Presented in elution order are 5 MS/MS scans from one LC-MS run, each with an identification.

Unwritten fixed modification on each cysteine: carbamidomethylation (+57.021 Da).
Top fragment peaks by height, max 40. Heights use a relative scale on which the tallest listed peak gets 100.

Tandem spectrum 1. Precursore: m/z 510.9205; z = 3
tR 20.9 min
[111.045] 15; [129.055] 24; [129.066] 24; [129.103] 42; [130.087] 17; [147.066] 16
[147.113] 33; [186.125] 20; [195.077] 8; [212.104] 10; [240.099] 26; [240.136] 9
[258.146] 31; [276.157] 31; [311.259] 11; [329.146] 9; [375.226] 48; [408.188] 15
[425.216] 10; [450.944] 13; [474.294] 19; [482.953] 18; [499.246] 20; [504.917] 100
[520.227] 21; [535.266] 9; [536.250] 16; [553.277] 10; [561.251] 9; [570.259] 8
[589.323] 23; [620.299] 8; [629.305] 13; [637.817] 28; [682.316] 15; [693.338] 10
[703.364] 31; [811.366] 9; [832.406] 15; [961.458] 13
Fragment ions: y1 +K at 147.113, y2 +E at 276.157, y3 +V at 375.226, y4 +V at 474.294, y5 +D at 589.323, y6 +N at 703.364, y7 +E at 832.406, y8 +E at 961.458, y11 2+ +GKQ at 637.817, y1-H2O at 129.103, y1-NH3 at 130.087, y2-H2O at 258.146, y9-H2O 2+ at 536.250, y11-NH3 2+ at 629.305, y12-NH3 2+ at 693.338, b2-NH3 at 240.099, b4-NH3 at 425.216, b5-NH3 at 553.277, b6-NH3 at 682.316, b7-NH3 at 811.366, b9-H2O 2+ at 520.227, b10-NH3 2+ at 570.259, prec-H2O 3+ at 504.917, GK internal at 186.125, NDV internal at 329.146
Best hit: QQGKQEENDVVEK
Chance of being right: 99%
Monoisotopic mass: 1529.7322 Da | Organism: Homo sapiens | Precursor neutral mass: 1529.740 Da | Order not fixed by the main ion series: G3-Q5

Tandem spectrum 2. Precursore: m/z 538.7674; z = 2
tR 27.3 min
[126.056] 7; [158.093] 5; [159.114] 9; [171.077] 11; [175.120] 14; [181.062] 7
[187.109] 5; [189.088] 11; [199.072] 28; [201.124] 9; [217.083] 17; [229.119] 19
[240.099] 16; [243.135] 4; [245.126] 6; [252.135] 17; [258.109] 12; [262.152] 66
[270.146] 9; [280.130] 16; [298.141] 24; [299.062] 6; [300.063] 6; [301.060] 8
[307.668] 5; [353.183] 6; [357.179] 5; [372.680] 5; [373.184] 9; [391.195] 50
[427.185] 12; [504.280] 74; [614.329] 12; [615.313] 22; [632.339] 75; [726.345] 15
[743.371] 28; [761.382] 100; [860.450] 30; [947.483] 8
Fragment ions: y1 +R at 175.120, y2 +S at 262.152, y3 +E at 391.195, y4 +L at 504.280, y5 +Q at 632.339, y6 +E at 761.382, y7 +V at 860.450, y8 +S at 947.483, b2 +ES at 217.083, y1-NH3 at 158.093, y2-NH3 at 245.126, y3-H2O at 373.184, y5-H2O at 614.329, y5-NH3 at 615.313, y5-H2O 2+ at 307.668, y6-H2O at 743.371, y6-NH3 2+ at 372.680, b2-H2O at 199.072, b3-H2O at 298.141, b4-H2O at 427.185, a2 at 189.088, SV-CO internal at 159.114, SV internal at 187.109, VE-CO internal at 201.124, VE internal at 229.119, EQ-H2O internal at 240.099, LE internal at 243.135, EQ internal at 258.109, VEQ internal at 357.179
Best hit: ESVEQLESR
Chance of being right: 99%
Monoisotopic mass: 1075.5146 Da | Organism: Homo sapiens | Precursor neutral mass: 1075.520 Da | Order not fixed by the main ion series: none

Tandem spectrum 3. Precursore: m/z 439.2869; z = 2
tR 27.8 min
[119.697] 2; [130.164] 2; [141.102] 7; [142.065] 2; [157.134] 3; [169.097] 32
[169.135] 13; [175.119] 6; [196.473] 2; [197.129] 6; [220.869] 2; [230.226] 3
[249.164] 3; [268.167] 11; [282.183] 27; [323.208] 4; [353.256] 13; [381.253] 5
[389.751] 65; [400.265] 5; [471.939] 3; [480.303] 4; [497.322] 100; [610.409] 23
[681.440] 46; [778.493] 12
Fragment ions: y1 +R at 175.119, y3 +PK at 400.265, y4 +P at 497.322, y4 2+ at 249.164, y5 +L at 610.409, y6 +A at 681.440, y7 +P at 778.493, y7 2+ at 389.751, b2 +VP at 197.129, b3 +A at 268.167, b4 +L at 381.253, a2 at 169.135, a4 at 353.256, PA-CO internal at 141.102, PA internal at 169.097, PAL internal at 282.183, PPK internal at 323.208
Best hit: VPALPPKR
Chance of being right: 99%
Monoisotopic mass: 876.5545 Da | Organism: Homo sapiens | Precursor neutral mass: 876.559 Da | Order not fixed by the main ion series: P6-K7

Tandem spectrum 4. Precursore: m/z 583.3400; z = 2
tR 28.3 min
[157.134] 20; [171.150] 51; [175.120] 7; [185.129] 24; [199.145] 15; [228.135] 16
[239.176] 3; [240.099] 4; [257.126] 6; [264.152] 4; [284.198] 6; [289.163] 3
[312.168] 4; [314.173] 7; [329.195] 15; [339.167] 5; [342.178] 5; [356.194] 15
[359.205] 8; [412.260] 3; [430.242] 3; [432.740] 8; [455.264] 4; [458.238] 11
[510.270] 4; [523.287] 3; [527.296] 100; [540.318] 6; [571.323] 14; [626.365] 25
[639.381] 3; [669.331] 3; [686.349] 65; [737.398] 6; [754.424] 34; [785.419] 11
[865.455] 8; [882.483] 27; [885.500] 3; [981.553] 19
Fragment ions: y1 +R at 175.120, y3 +PS at 359.205, y4 +A at 430.242, y5 +P at 527.296, y5 2+ at 264.152, y6 +V at 626.365, y7 +Q at 754.424, y8 +Q at 882.483, y9 +V at 981.553, b2 +AI at 185.129, b3 +V at 284.198, b4 +Q at 412.260, b5 +Q at 540.318, b6 +V at 639.381, y3-NH3 at 342.178, y5-NH3 at 510.270, y7-NH3 at 737.398, y8-NH3 at 865.455, y8-H2O 2+ at 432.740, b5-NH3 at 523.287, a2 at 157.134, VQ internal at 228.135, QQ internal at 257.126, VQQ internal at 356.194, VQQV internal at 455.264
Best hit: AIVQQVPAPSR
Chance of being right: 99%
Monoisotopic mass: 1164.6615 Da | Organism: Homo sapiens | Precursor neutral mass: 1164.665 Da | Order not fixed by the main ion series: A1-I2, P9-S10

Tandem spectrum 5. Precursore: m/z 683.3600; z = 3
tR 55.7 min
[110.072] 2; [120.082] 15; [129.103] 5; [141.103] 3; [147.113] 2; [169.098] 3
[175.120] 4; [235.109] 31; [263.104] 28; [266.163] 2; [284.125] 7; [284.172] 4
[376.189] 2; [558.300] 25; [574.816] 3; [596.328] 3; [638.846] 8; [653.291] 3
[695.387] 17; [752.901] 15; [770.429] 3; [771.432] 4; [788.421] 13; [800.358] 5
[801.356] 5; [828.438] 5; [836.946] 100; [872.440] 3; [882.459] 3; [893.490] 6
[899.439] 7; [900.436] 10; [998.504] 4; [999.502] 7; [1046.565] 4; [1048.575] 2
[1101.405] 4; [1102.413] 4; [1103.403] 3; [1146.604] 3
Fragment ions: y10 2+ at 574.816, y11 2+ +Q at 638.846, y12 2+ +I at 695.387, y13 2+ +D at 752.901, y14 2+ +A at 788.421, y15 2+ +P at 836.946, y15 3+ at 558.300, y16 2+ +L at 893.490, b2 +DF at 263.104, b3 +L at 376.189, b8 at 900.436, y15-NH3 2+ at 828.438, a2 at 235.109, PA-CO internal at 141.103, PA internal at 169.098, PAD internal at 284.125, immonium F at 120.082
Best hit: DFLPADIQAQ[+0.9840]FAISRELI
Chance of being right: 85%
Other candidates: other [15%]
Monoisotopic mass: 2047.0626 Da | Organism: Homo sapiens | Precursor neutral mass: 2047.058 Da | Order not fixed by the main ion series: D1-F2, A9-I18

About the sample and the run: The origin of the sample is Homo sapiens. Ions fragmented via HCD.